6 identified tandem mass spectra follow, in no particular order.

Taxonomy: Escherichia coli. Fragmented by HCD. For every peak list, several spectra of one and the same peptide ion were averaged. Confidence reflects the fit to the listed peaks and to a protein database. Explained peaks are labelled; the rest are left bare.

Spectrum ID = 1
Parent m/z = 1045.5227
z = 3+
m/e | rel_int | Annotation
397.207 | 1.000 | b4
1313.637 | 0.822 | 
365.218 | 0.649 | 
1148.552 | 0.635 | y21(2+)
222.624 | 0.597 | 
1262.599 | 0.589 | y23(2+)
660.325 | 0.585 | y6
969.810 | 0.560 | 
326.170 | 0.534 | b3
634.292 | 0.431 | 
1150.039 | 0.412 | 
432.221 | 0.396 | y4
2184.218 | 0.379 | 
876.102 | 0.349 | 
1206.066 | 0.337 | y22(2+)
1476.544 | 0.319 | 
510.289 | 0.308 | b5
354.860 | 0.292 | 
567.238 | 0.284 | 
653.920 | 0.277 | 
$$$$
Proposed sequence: DLPAITLDGHQVEVC[Carbamidomethyl]ANIGTVRDVEGAER
Confidence in the match: 90%
Close rivals: none close

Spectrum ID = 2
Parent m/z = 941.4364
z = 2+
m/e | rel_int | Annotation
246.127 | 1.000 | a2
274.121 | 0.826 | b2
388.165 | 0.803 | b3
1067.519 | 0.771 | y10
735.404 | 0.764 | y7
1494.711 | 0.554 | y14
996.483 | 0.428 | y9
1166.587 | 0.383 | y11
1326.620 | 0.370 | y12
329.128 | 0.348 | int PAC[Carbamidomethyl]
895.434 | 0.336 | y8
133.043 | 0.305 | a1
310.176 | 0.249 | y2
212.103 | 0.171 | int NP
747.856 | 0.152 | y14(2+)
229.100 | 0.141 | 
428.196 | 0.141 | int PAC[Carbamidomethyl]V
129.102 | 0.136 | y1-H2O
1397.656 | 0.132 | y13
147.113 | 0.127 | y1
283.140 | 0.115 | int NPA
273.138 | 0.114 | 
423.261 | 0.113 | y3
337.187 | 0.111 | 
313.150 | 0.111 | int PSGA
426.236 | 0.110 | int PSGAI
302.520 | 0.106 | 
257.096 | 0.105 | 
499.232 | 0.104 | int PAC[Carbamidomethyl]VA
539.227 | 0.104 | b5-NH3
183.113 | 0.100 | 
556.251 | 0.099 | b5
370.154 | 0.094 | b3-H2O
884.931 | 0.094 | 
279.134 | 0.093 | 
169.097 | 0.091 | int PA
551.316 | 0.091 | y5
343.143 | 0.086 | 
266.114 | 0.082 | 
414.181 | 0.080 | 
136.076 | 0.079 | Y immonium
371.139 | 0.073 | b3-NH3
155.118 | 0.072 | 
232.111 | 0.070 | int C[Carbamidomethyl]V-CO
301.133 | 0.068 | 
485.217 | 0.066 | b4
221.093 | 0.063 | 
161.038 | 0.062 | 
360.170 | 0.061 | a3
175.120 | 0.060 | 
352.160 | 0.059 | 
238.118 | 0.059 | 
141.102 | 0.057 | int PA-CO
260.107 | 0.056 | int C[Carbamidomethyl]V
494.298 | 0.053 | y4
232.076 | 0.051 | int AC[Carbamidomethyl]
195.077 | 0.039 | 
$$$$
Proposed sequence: C[Carbamidomethyl]LNPAC[Carbamidomethyl]VATC[Carbamidomethyl]PSGAIYK
Confidence in the match: 99%
Close rivals: none close

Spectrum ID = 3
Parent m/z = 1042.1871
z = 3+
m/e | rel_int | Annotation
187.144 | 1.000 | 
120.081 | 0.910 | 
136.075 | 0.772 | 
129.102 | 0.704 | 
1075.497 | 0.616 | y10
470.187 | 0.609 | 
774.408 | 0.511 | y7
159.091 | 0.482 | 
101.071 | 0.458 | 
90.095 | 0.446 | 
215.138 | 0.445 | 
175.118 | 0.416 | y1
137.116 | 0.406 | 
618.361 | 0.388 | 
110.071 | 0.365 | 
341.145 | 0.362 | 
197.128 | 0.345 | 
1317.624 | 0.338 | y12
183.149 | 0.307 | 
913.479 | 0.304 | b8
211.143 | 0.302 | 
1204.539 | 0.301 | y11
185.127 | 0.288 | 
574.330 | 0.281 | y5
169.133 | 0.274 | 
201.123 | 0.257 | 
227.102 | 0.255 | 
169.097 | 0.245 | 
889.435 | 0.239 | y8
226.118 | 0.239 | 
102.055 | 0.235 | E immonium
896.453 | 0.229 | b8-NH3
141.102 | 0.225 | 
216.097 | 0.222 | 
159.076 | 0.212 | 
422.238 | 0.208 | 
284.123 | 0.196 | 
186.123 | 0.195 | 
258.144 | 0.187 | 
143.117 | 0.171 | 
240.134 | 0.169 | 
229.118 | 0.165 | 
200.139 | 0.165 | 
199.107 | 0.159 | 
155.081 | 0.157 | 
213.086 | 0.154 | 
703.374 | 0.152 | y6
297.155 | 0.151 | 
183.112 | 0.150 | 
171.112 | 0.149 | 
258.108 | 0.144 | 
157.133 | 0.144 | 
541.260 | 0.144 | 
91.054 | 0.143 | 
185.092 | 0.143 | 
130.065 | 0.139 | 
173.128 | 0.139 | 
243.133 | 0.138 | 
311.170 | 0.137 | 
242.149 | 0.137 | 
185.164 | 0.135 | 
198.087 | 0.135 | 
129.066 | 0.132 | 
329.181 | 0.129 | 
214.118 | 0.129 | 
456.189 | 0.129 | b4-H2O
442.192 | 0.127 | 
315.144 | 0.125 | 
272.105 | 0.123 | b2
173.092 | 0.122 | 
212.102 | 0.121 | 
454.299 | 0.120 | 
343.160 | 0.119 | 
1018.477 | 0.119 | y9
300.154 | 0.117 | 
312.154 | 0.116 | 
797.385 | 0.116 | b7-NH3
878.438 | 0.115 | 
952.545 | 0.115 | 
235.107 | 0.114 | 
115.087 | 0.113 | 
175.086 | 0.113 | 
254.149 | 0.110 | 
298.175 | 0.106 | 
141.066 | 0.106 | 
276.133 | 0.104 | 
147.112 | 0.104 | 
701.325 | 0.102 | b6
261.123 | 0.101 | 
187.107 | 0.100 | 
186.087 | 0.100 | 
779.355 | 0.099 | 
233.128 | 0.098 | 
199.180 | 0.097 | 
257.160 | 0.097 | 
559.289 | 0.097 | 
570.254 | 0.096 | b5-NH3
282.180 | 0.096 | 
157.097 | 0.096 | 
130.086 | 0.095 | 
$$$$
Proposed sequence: C[Pyro-carbamidomethyl]KTTINLVPENEVLNVLEGEDAETNALR
Confidence in the match: 90%
Close rivals: none close

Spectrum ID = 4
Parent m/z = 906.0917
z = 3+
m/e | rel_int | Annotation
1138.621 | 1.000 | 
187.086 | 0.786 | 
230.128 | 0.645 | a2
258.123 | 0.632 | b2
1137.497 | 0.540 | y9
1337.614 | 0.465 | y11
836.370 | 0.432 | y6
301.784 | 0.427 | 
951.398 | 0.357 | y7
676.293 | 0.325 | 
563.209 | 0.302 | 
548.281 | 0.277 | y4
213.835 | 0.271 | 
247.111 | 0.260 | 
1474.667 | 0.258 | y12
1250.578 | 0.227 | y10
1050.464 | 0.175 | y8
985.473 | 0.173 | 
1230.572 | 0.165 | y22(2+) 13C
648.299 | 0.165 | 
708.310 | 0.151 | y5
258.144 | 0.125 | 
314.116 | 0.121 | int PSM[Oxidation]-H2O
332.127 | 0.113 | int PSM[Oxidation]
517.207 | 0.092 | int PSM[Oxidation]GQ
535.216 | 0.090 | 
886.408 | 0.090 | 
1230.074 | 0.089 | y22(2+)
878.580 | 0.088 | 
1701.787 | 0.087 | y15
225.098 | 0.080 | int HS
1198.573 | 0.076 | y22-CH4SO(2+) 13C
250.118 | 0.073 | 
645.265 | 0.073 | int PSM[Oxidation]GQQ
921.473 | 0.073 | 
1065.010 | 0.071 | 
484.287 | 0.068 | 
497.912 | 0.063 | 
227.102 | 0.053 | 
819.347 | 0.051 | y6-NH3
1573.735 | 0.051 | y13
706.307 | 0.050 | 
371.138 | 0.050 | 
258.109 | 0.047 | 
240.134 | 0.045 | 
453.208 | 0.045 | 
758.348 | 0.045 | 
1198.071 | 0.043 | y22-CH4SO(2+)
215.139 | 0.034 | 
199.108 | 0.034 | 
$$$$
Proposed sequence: AWPSM[Oxidation]GQQLGAVHSLSVDQC[Carbamidomethyl]PFER
Confidence in the match: 99%
Close rivals: none close

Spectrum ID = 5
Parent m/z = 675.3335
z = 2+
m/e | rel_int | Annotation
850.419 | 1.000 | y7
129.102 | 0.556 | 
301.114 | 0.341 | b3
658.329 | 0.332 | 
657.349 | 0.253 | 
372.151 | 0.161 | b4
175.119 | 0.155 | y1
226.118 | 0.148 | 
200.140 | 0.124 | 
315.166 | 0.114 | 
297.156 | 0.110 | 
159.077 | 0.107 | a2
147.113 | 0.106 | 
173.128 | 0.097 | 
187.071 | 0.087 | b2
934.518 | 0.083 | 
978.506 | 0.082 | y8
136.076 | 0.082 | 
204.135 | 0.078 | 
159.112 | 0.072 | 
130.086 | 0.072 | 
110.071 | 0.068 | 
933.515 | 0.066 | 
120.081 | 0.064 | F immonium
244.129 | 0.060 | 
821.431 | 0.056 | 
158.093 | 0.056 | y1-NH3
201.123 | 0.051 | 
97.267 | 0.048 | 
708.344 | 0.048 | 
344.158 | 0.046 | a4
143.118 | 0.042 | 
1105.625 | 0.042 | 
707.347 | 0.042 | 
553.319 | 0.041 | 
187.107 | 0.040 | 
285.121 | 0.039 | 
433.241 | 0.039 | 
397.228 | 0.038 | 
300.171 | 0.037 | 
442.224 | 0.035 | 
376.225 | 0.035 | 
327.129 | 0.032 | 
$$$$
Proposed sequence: DANAKPSAWSFR
Confidence in the match: 90%
Close rivals: none close

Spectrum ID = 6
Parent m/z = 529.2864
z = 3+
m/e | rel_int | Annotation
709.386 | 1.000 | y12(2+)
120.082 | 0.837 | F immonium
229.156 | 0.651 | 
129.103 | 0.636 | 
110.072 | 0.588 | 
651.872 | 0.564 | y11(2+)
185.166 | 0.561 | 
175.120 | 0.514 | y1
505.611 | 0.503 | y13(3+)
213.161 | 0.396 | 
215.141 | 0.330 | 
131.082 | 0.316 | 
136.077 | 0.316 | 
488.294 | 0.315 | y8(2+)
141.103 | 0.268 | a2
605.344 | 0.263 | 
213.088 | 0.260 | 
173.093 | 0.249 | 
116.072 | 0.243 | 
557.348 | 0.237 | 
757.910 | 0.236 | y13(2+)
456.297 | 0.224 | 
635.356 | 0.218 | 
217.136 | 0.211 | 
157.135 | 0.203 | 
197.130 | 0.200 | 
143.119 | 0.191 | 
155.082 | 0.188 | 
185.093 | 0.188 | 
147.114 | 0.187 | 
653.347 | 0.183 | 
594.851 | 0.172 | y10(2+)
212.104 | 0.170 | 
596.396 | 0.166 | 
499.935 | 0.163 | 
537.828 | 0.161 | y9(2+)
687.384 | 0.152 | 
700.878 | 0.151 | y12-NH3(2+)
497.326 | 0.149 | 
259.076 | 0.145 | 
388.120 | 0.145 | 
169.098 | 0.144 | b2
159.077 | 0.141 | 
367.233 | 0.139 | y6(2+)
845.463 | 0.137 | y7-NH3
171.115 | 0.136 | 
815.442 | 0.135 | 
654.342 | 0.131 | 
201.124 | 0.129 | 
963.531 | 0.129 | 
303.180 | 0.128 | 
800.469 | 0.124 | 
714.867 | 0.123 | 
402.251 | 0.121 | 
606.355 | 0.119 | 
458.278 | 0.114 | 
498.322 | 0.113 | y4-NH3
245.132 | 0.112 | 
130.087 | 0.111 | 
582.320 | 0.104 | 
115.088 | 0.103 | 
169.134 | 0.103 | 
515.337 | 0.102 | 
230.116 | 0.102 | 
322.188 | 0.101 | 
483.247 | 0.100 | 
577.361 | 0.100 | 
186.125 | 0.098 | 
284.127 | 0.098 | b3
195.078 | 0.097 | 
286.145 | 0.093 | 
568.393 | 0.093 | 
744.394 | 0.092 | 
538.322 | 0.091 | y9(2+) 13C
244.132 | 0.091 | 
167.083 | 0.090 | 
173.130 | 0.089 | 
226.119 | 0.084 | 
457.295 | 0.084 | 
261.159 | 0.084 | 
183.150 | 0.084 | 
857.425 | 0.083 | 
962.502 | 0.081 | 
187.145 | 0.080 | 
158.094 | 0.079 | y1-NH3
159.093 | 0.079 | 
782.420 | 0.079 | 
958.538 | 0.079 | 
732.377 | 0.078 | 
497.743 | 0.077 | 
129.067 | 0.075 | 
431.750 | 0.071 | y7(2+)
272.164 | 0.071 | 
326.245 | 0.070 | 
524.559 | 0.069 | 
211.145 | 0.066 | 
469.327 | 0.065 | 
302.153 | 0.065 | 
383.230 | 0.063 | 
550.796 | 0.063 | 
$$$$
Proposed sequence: APDNNVLEFALARR
Confidence in the match: 99%
Close rivals: none close